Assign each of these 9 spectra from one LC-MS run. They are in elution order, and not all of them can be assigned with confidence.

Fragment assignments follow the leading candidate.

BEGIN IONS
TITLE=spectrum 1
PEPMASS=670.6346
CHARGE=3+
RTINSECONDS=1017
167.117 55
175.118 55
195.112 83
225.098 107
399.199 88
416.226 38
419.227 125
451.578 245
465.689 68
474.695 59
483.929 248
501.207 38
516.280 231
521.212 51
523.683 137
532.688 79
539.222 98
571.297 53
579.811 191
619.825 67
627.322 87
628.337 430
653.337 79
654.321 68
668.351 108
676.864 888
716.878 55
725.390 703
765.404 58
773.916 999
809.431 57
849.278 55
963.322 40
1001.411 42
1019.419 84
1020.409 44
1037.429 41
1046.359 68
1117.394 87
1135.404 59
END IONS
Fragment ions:
mz,ion
175.118,y1 +R
416.226,y4 +SGP
539.222,b4
399.199,y4-NH3
521.212,b4-H2O
Putative peptide: DEFFNRKPSATY(+79.97)GSGPR at M+1
Reliability: very low
Alternative assignments: DEFFNRKPSAT(+79.97)YGSGPR at M+1 (very low); DEFFNRKPS(+79.97)ATYGSGPR at M+1 (very low)
These differ only in where the modification sits.

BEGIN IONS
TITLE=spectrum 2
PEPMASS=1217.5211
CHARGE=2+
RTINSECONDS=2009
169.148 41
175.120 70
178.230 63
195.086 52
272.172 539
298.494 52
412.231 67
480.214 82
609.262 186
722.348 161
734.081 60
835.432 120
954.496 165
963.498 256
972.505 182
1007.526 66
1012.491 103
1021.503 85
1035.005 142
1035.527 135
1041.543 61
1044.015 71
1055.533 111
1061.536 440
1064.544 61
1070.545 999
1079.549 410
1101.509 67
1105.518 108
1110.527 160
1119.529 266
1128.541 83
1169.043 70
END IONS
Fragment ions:
mz,ion
175.120,y1 +R
272.172,y2 +P
480.214,b5
609.262,b6 +E
722.348,b7 +I
835.432,b8 +I
1064.544,b10 +TQ
412.231,y4-H3PO4
1105.518,y10-H3PO4
Putative peptide: VDHGAEIITQS(+79.97)PS(+79.97)RSSVAS(+79.97)PR
Reliability: very low
Alternative assignments: VDHGAEIITQS(+79.97)PSRS(+79.97)SVAS(+79.97)PR (very low); VDHGAEIITQS(+79.97)PSRSS(+79.97)VAS(+79.97)PR (very low)
These differ only in where the modification sits.

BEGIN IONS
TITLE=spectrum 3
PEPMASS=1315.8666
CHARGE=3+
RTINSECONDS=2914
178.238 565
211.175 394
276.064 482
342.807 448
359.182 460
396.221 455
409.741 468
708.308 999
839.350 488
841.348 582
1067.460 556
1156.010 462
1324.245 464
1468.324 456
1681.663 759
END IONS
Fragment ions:
mz,ion
708.308,y6
839.350,y7 +M
1067.460,y9 +DL
841.348,y15++
Putative peptide: S(+79.97)PPASAGSTEEPTGSGEAADASPEPSADEDDLMTC(+57.02)SNAR at M+1
Reliability: very low
Alternative assignments: SPPASAGSTEEPTGSGEAADAS(+79.97)PEPSADEDDLMTC(+57.02)SNAR at M+1 (very low); SPPASAGS(+79.97)TEEPTGSGEAADASPEPSADEDDLMTC(+57.02)SNAR at M+1 (very low); SPPAS(+79.97)AGSTEEPTGSGEAADASPEPSADEDDLMTC(+57.02)SNAR at M+1 (very low)
These differ only in where the modification sits.

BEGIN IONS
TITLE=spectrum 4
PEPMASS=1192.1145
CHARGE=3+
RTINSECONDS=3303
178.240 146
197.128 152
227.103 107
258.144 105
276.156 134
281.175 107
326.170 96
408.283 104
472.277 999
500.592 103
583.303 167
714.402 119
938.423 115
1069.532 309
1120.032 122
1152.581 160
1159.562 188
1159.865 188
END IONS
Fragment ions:
mz,ion
276.156,y2 +EK
472.277,y4 +PV
714.402,y6 +LE
1069.532,y9 +PEE
258.144,y2-H2O
583.303,y5-H2O
1152.581,y10-H3PO4
197.128,int(PV)
227.103,int(PE)
326.170,int(EPV)
Putative peptide: GS(+79.97)AES(+79.97)PDEGITTTEGEGEC(+57.02)EQT(+79.97)PEELEPVEK
Reliability: very low
Alternative assignments: GSAES(+79.97)PDEGIT(+79.97)TTEGEGEC(+57.02)EQT(+79.97)PEELEPVEK (very low); GSAES(+79.97)PDEGITT(+79.97)TEGEGEC(+57.02)EQT(+79.97)PEELEPVEK (very low); GSAES(+79.97)PDEGITTT(+79.97)EGEGEC(+57.02)EQT(+79.97)PEELEPVEK (very low)
These differ only in where the modification sits.

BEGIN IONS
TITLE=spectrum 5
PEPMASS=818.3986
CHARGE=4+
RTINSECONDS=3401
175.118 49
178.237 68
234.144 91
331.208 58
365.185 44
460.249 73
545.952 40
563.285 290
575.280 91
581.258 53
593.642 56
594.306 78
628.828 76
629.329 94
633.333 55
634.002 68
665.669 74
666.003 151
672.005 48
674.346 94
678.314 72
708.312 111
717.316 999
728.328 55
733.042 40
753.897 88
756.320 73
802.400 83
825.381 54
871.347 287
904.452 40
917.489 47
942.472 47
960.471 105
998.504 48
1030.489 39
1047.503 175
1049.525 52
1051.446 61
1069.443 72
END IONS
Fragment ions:
mz,ion
175.118,y1 +R
331.208,y3 +GV
460.249,y4 +E
575.280,y5 +D
674.346,y6 +V
802.400,y7 +Q
960.471,y9 +GT
1047.503,y10 +S
942.472,y9-H2O
1030.489,y10-NH3
825.381,y16-NH3++
Putative peptide: GS(+79.97)PTRPNPPVRNLHQSGFSLSGTQVDEGVR at M+1
Reliability: very low
Alternative assignments: GSPTRPNPPVRNLHQS(+79.97)GFSLSGTQVDEGVR at M+1 (very low); GSPTRPNPPVRN(+0.98)LHQS(+79.97)GFSLSGTQVDEGVR (very low); GSPTRPNPPVRNLHQSGFS(+79.97)LSGTQVDEGVR at M+1 (very low)

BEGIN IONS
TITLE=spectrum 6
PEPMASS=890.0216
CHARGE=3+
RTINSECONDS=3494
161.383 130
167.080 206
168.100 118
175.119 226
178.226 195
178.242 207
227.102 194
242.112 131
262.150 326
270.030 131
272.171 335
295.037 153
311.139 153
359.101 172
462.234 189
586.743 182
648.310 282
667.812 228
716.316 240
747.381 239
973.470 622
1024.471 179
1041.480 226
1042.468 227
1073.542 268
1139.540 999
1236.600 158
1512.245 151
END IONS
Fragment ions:
mz,ion
175.119,y1 +R
262.150,y2 +S
462.234,y4 +AE
648.310,y5 +W
747.381,y6 +V
973.470,y8 +PE
716.316,y12++
1139.540,y10-H3PO4
1236.600,y11-H3PO4
359.101,b3-H2O
227.102,int(PE)
Putative peptide: EC(+57.02)SLS(+79.97)PKSTS(+79.97)PPPS(+79.97)PEVWAESR
Reliability: very low
Alternative assignments: EC(+57.02)S(+79.97)LS(+79.97)PKSTSPPPS(+79.97)PEVWAESR (very low); EC(+57.02)SLS(+79.97)PKS(+79.97)TSPPPS(+79.97)PEVWAESR (very low); EC(+57.02)S(+79.97)LSPKSTS(+79.97)PPPS(+79.97)PEVWAESR (very low)
These differ only in where the modification sits.

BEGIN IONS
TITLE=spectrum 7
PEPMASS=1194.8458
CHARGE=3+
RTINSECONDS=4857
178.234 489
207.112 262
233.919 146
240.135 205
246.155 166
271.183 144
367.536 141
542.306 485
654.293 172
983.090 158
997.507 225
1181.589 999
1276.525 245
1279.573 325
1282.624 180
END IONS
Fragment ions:
mz,ion
246.155,y2 +AR
542.306,y5 +PAQ
1279.573,y12
1276.525,b11
997.507,y10-H3PO4
1181.589,y12-H3PO4
1282.624,y13-H3PO4
207.112,a2
Putative peptide: SFADENNVFHDPVDGWQNETPSGSLES(+79.97)PAQAR at M+1
Reliability: low
Alternative assignments: SFADENNVFHDPVDGWQNETPSGS(+79.97)LESPAQAR at M+1 (very low)
These differ only in where the modification sits.

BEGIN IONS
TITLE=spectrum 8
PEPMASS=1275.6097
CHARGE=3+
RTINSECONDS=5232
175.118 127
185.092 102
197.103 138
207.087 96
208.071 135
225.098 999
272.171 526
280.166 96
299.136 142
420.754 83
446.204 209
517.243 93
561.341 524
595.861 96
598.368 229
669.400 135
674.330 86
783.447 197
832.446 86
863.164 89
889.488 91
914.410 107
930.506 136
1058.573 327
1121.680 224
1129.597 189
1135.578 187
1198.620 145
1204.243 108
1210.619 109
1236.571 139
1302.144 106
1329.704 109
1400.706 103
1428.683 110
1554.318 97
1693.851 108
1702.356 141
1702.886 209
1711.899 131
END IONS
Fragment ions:
mz,ion
175.118,y1 +R
272.171,y2 +P
420.754,y7++
1121.680,y10 +PAL
561.341,y10++
225.098,b2 +SH
207.087,b2-H2O
197.103,a2
Putative peptide: SHPSLS(+79.97)TTNQQMSPIIQSVGSTSSS(+79.97)PALLGIREPR at M+1
Reliability: very low
Alternative assignments: SHPS(+79.97)LSTTNQQMSPIIQSVGSTSSS(+79.97)PALLGIREPR at M+1 (very low); SHPSLSTTNQQMS(+79.97)PIIQSVGSTSSS(+79.97)PALLGIREPR at M+1 (very low); SHPSLST(+79.97)TNQQMSPIIQSVGSTSSS(+79.97)PALLGIREPR at M+1 (very low)
These differ only in where the modification sits.

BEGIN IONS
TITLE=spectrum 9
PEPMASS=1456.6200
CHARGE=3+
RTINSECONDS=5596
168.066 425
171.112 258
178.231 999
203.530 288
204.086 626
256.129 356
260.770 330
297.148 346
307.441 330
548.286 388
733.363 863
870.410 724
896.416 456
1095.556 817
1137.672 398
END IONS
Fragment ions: nothing assigned
Putative peptide: unidentified

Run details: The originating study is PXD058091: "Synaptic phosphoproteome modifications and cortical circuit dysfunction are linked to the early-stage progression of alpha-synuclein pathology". The sample is from Mus musculus. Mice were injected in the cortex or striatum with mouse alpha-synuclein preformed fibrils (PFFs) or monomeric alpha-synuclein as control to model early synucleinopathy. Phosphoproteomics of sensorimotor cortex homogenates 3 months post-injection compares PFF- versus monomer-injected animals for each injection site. Sample conditions: strain: C57; material: sensorimotor cortex homogenate; treatment: alpha-synuclein preformed fibrils; time: 3 months post-injection; extract: phosphopeptide enrichment (PolyMAC). The enzyme used for digestion was trypsin. The mass spectrometer used was Orbitrap Fusion Lumos, with HCD as the fragmentation method.